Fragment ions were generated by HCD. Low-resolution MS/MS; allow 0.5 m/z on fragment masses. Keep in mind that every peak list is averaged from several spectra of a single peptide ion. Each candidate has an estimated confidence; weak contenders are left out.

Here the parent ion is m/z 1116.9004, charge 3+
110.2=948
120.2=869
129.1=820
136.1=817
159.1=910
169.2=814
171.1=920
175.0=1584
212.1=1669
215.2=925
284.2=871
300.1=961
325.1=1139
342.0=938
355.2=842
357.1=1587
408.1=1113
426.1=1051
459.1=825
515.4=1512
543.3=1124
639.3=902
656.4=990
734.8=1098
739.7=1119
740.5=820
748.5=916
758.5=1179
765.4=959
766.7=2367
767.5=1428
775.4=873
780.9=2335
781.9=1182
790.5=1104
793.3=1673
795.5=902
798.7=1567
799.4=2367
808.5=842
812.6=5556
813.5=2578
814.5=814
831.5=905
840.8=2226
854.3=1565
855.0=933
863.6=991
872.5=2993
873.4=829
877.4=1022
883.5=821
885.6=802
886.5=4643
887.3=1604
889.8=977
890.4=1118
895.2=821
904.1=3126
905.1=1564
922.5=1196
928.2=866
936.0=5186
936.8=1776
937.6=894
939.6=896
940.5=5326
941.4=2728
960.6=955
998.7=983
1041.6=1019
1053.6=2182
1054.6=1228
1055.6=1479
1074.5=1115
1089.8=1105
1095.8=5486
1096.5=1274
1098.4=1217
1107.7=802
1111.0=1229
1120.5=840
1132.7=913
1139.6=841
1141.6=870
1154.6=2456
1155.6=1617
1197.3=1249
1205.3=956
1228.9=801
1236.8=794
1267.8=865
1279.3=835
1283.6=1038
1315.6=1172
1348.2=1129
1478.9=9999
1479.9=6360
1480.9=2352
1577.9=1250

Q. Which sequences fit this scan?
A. LGADWLHM(+15.99)DIM(+15.99)DGHFVPNLTIGAPVIQSLR
Est. probability: 0.99

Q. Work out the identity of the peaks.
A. 159.1 W immonium | 171.1 b2 | 175.0 y1 | 357.1 b4 | 543.3 b5 | 793.3 b7 | 812.6 y7 or b14(2+) | 877.4 b15-H2O(2+) | 883.5 y8 | 886.5 b15(2+) | 922.5 y9-H2O or y17-H2O(2+) | 936.0 b16(2+) | 940.5 y9 | 941.4 y9+i | 1041.6 b18(2+) | 1053.6 y10 | 1054.6 y10+i | 1111.0 p-H2O(3+) | 1154.6 y11 | 1155.6 y11+i | 1205.3 y22(2+) or b21(2+) | 1267.8 y12 | 1315.6 b11 | 1478.9 y14 | 1479.9 y14+i | 1577.9 y15